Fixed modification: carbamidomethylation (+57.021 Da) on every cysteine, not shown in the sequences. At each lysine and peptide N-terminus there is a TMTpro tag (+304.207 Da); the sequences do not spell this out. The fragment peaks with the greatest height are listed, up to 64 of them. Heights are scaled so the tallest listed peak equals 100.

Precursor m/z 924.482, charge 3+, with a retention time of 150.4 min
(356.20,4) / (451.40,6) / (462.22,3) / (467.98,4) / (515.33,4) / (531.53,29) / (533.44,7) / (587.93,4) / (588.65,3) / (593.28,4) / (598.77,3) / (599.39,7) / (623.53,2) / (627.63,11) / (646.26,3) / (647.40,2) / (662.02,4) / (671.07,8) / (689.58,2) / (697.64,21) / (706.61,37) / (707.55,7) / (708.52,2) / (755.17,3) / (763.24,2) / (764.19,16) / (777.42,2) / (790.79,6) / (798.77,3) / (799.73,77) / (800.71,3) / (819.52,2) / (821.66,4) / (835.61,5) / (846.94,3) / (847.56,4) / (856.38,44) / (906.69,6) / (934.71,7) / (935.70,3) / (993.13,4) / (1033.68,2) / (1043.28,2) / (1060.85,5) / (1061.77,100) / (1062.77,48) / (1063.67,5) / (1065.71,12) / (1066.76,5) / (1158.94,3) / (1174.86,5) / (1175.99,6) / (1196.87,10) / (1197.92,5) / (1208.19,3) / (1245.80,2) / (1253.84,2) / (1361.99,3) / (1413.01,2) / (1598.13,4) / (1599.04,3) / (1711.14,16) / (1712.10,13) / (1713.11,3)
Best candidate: NGMTLLMMGSADALPEEPSAK
ID confidence: confident, 99%
Formula: C106[13C]14H201N25[15N]4O38S3; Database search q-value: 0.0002; Source protein: Ubiquitin carboxyl-terminal hydrolase 14 (USP14, P54578)
Marked peaks:
451.40 → y1
706.61 → y4
835.61 → y5
1061.77 → y7
531.53 → y7(2+)
1174.86 → y8
1245.80 → y9
821.66 → b5
934.71 → b6
1065.71 → b7
1196.87 → b8
1253.84 → b9
627.63 → b9(2+)
671.07 → b10(2+)
764.19 → b12(2+)
799.73 → b13(2+)
1711.14 → b14
856.38 → b14(2+)
1033.68 → b17(2+)
689.58 → y4-NH3
662.02 → b10-H2O(2+)
697.64 → b11-H2O(2+)
755.17 → b12-H2O(2+)
906.69 → a6
935.70 → b6 13C
1062.77 → y7 13C
1066.76 → b7 13C
1197.92 → b8 13C
1712.10 → b14 13C

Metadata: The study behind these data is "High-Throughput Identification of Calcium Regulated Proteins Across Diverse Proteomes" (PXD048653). The sample was taken from Homo sapiens. Conditions of this sample: strain: HEK293T; material: cell lysate, soluble fraction after heating; treatment: thermal gradient 42-62 °C (PISA). Enzyme used for proteolysis: trypsin. Spectra were acquired by CID fragmentation; the instrument was Orbitrap Eclipse. Fragments were measured at unit resolution, so match them within 0.5 m/z.